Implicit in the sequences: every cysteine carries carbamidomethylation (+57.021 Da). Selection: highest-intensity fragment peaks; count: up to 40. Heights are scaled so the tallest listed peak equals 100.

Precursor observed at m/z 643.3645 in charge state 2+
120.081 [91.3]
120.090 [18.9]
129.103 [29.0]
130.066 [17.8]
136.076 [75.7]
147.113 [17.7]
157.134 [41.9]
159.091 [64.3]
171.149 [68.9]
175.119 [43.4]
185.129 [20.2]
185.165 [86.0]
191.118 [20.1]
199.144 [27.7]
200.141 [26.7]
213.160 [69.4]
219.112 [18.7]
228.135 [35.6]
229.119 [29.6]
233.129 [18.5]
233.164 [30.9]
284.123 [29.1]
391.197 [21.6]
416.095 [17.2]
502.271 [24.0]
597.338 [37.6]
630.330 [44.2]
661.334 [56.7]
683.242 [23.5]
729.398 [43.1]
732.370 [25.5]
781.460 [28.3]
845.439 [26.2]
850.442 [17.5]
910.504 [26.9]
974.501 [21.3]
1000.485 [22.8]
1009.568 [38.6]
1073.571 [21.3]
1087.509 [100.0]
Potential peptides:
  LVVELAPM[Oxidation]EIR: confident
Theoretical neutral mass: 1284.7112 Da; Precursor neutral mass: 1284.714 Da
Peak assignments:
ion	m/z
y1	175.119
a2	185.165
b2	213.160
y5-CH4SO	597.338
y5	661.334
y6	732.370
y7-CH4SO	781.460
y8-CH4SO	910.504
y8	974.501
y9-CH4SO	1009.568
y9	1073.571

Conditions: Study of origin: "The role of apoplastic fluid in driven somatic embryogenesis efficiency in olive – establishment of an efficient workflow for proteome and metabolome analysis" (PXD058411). Sample organism: Olea europaea subsp. europaea. The sample: strain: cultivar Galega vulgar, embryogenic line; material: conditioned culture medium (secretome). Proteins were digested with trypsin. Run on Orbitrap Exploris 240.